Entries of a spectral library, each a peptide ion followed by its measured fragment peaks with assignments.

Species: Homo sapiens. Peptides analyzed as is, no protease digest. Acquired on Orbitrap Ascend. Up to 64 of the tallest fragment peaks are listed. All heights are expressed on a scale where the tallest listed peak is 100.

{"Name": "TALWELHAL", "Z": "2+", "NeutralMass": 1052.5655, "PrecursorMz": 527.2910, "MZ": [110.071, 120.081, 132.102, 136.076, 141.102, 145.097, 159.092, 166.086, 173.092, 173.129, 199.181, 209.104, 215.139, 217.134, 219.134, 223.156, 241.155, 243.134, 245.186, 249.124, 251.150, 267.134, 272.176, 286.177, 300.171, 322.188, 340.199, 357.178, 380.193, 384.705, 429.214, 431.194, 435.187, 448.322, 451.230, 453.282, 472.258, 510.326, 538.277, 564.314, 566.274, 582.264, 582.325, 601.300, 609.312, 637.311, 651.361, 667.339, 677.325, 679.366, 695.337, 697.322, 722.399, 750.392, 768.404, 780.426, 787.362, 790.402, 793.350, 808.420, 881.489, 904.496, 921.504, 952.525], "y": [9, 27, 10, 5, 6, 70, 9, 22, 39, 3, 4, 7, 11, 3, 11, 4, 7, 11, 9, 3, 14, 23, 7, 8, 12, 5, 29, 6, 12, 4, 5, 10, 5, 4, 6, 20, 3, 5, 5, 8, 14, 3, 36, 4, 5, 19, 6, 3, 4, 10, 56, 5, 3, 24, 100, 16, 5, 4, 3, 95, 80, 3, 14, 7], "ion": ["imm. H", "", "y1", "", "", "a2", "imm. W", "", "b2", "", "", "internal HA", "internal EL-CO", "", "", "internal LH-CO", "", "internal EL", "", "", "internal LH", "", "internal LW-CO", "b3", "internal LW", "y3-H2O", "y3", "", "internal ELH", "y6²⁺", "internal LWE", "", "", "", "internal ELHA", "y4", "b4", "", "", "y5-H2O", "internal WELH", "", "y5", "b5", "", "", "", "", "", "", "", "", "", "y6-H2O", "y6", "", "", "", "", "", "y7", "", "", "y8"]}
Confidence in the match: 0.99

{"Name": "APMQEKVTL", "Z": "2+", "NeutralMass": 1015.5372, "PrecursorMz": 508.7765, "MZ": [110.072, 116.071, 120.081, 122.060, 132.102, 136.076, 140.071, 141.102, 158.092, 169.097, 173.129, 187.144, 188.074, 191.118, 201.124, 215.139, 219.134, 229.101, 233.096, 233.150, 244.063, 257.197, 261.090, 281.124, 332.128, 367.149, 401.204, 429.231, 464.746, 466.241, 491.186, 513.172, 537.278, 566.219, 585.154, 589.357, 592.319, 616.310, 656.192, 666.293, 684.346, 698.263, 699.299, 700.388, 713.367, 717.414, 751.376, 753.323, 755.383, 769.341, 779.323, 783.276, 784.403, 787.289, 797.333, 814.410, 815.385, 830.341, 848.455, 866.424, 884.432, 898.443, 945.507, 1016.543], "y": [4, 3, 21, 3, 11, 3, 3, 6, 10, 3, 12, 3, 13, 3, 4, 3, 12, 3, 30, 16, 3, 5, 27, 5, 16, 4, 4, 4, 3, 11, 3, 3, 32, 3, 5, 3, 6, 6, 5, 3, 36, 3, 4, 3, 3, 5, 7, 3, 100, 3, 3, 3, 8, 5, 7, 5, 4, 13, 14, 3, 36, 4, 44, 23], "ion": ["", "", "", "", "y1", "", "", "a2", "", "b2", "", "", "", "", "", "y2-H2O", "", "", "", "y2", "", "", "", "", "", "", "", "", "y8-NH3²⁺", "", "", "", "", "", "", "y5", "", "", "", "", "", "", "", "y6-NH3", "", "y6", "", "", "", "", "", "", "b7", "", "", "", "", "", "y7", "", "", "", "y8", "p"]}
Confidence in the match: 0.99

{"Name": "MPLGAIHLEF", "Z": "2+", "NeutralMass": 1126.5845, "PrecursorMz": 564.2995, "MZ": [110.071, 118.123, 120.081, 129.102, 132.102, 133.086, 136.076, 166.087, 183.150, 185.165, 197.129, 201.124, 218.139, 229.099, 229.118, 242.150, 243.134, 246.145, 249.161, 251.151, 269.161, 276.134, 277.118, 277.156, 295.176, 313.180, 330.676, 331.193, 342.184, 379.208, 380.194, 387.217, 392.180, 405.227, 416.240, 417.189, 423.176, 423.238, 492.213, 492.295, 532.726, 545.275, 546.191, 555.334, 605.130, 606.301, 621.334, 702.438, 718.372, 720.387, 750.414, 752.430, 762.782, 786.416, 831.476, 833.469, 850.474, 882.506, 899.498, 915.493, 962.417, 980.428, 996.551, 1109.482], "y": [10, 7, 48, 6, 6, 7, 57, 12, 13, 15, 8, 6, 7, 5, 6, 6, 17, 10, 28, 11, 10, 7, 16, 9, 8, 9, 6, 8, 8, 11, 7, 15, 10, 27, 15, 8, 7, 44, 7, 12, 12, 11, 6, 6, 8, 11, 10, 9, 8, 10, 8, 8, 8, 22, 8, 11, 15, 9, 29, 26, 46, 19, 69, 100], "ion": ["imm. H", "", "imm. F", "", "", "", "", "y1", "", "", "", "", "", "b2", "", "internal LGA", "", "", "", "", "", "", "y2-H2O", "", "", "", "", "", "b3", "internal GAIH", "internal HLE", "", "", "", "", "", "", "", "", "", "", "y4", "", "", "", "", "", "", "", "b7", "", "", "", "y7", "", "b8", "", "", "y8", "", "", "", "y9", ""]}
Confidence in the match: 0.99

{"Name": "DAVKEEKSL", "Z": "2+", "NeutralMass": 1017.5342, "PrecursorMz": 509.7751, "MZ": [110.071, 112.051, 115.086, 118.123, 129.102, 135.034, 136.076, 159.076, 166.054, 171.113, 173.129, 177.999, 182.082, 187.072, 199.108, 208.108, 213.087, 219.134, 221.575, 223.021, 231.098, 240.135, 263.106, 265.207, 296.798, 320.073, 341.146, 347.230, 355.126, 388.123, 416.746, 424.183, 426.159, 430.231, 435.222, 452.262, 454.267, 458.262, 472.707, 473.251, 492.227, 500.757, 515.284, 567.239, 605.313, 627.987, 635.282, 663.273, 672.322, 681.284, 682.270, 733.410, 737.381, 747.349, 750.307, 778.332, 785.340, 796.348, 800.410, 832.481, 887.448, 905.458, 1000.350, 1018.543], "y": [3, 6, 3, 3, 25, 3, 5, 9, 8, 3, 4, 12, 3, 5, 3, 5, 3, 14, 3, 3, 3, 6, 26, 3, 3, 31, 6, 3, 4, 3, 4, 4, 4, 4, 10, 6, 6, 3, 3, 4, 4, 5, 6, 7, 4, 4, 6, 6, 6, 27, 59, 13, 5, 4, 6, 12, 8, 14, 5, 5, 20, 12, 100, 91], "ion": ["", "", "", "", "", "", "", "a2", "", "", "", "", "", "b2", "b4-NH3²⁺", "", "", "y2", "", "", "", "", "", "", "", "", "", "y3", "", "", "y7²⁺", "", "", "", "b8-H2O²⁺", "y8²⁺", "", "y4-H2O", "", "", "", "", "", "", "y5", "", "", "", "b6", "", "", "y6", "", "", "", "", "", "", "b7", "y7", "b8", "", "", "p"]}
Confidence in the match: 0.99

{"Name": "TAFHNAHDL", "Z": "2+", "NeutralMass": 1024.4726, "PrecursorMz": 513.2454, "MZ": [110.071, 112.050, 118.123, 120.081, 129.102, 132.102, 136.062, 136.076, 145.097, 152.056, 166.054, 173.092, 180.745, 182.682, 184.074, 231.098, 247.129, 265.122, 285.134, 288.120, 290.455, 313.121, 323.145, 332.153, 353.668, 361.654, 371.157, 372.693, 384.189, 399.179, 411.226, 438.175, 454.232, 455.259, 462.721, 470.261, 480.627, 495.181, 495.239, 569.267, 676.308, 706.328, 722.301, 740.308, 853.393, 894.385, 912.397, 1025.468], "y": [6, 2, 2, 12, 3, 2, 4, 3, 11, 4, 6, 5, 2, 2, 8, 2, 3, 2, 3, 2, 2, 3, 3, 3, 7, 3, 1, 2, 5, 3, 100, 3, 65, 5, 5, 4, 3, 4, 3, 7, 4, 14, 4, 6, 27, 18, 11, 56], "ion": ["imm. H", "", "", "imm. F", "", "y1", "", "", "a2", "", "", "b2", "", "", "", "", "y2", "", "", "", "", "", "internal HNA", "", "y6²⁺", "", "", "", "y3", "internal FHN", "", "internal NAHD", "", "", "y8²⁺", "", "", "", "", "y5", "", "y6", "", "", "y7", "b8", "", ""]}
Confidence in the match: 0.99

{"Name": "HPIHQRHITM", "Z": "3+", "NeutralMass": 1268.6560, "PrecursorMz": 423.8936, "MZ": [110.071, 112.051, 118.122, 133.032, 135.035, 136.062, 137.770, 145.098, 150.059, 159.077, 163.087, 165.447, 181.097, 183.149, 184.074, 190.207, 235.119, 240.135, 251.106, 265.119, 279.326, 283.129, 330.193, 331.533, 359.705, 364.154, 371.216, 374.209, 381.106, 385.216, 406.661, 419.171, 427.759, 456.282, 461.740, 566.808, 616.026, 652.903, 733.266, 769.418, 845.986, 906.483, 916.951, 997.665, 1077.621], "y": [54, 7, 6, 8, 16, 7, 5, 9, 8, 6, 7, 6, 6, 10, 19, 6, 13, 10, 18, 11, 8, 100, 10, 7, 8, 11, 8, 9, 53, 9, 8, 8, 8, 7, 10, 8, 8, 9, 8, 16, 11, 82, 11, 13, 12], "ion": ["imm. H", "", "", "", "", "", "", "", "y1", "", "", "", "", "", "", "", "b2", "", "y2", "", "", "", "b3-H2O", "", "", "", "", "", "", "b6²⁺", "", "", "", "", "y7²⁺", "y9²⁺", "", "", "", "b6", "", "b7", "", "", ""]}
Confidence in the match: 0.99